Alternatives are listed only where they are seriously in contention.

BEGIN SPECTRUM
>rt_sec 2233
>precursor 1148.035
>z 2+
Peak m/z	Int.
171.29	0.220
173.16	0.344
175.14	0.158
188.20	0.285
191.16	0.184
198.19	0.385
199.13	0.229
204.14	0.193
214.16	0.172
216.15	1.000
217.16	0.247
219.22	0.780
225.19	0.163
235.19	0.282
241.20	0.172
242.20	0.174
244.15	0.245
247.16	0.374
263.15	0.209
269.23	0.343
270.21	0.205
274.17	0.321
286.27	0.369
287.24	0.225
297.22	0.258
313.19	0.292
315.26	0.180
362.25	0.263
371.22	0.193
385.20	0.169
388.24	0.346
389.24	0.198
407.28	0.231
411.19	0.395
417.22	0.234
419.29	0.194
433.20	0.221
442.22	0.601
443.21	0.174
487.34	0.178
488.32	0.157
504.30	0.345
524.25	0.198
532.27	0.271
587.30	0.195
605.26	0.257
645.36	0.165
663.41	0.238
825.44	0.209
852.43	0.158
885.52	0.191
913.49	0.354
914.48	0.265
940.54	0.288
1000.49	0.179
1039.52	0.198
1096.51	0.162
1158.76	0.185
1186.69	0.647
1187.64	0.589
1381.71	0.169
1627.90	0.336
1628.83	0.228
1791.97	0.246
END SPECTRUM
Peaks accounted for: y2-H2O 173.16 | y2 191.16 | a2 219.22 | b2 247.16 | y3-H2O 274.17 | b3 362.25 | y4-H2O 388.24 | b4 419.29 | y5-H2O 487.34 | a5 504.30 | b5 532.27 | b6-H2O 645.36 | b6 663.41 | a8 885.52 | b8 913.49 | b8+i 914.48 | b9 1000.49 | b10-H2O 1039.52 | b11 1186.69 | b11+i 1187.64 | b15 1627.90 | b15+i 1628.83
Candidate peptides:
1) FVDGLMIHSGEPTNEYVNTAT - very high, 99%
Chemical formula: C100H151N25O35S; Theoretical neutral mass: 2294.0525 Da; Specificity: one end was not made by the enzyme

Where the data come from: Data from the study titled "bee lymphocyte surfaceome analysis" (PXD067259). The biological source of the sample is Apis mellifera. Sample details: material: hemocytes; extract: cell-surface tryptic shaving peptides. Digested with trypsin. Mass spectrometer: Orbitrap Exploris 240. Fragmentation method: HCD. The fragment scans are low resolution (about ±0.5 m/z).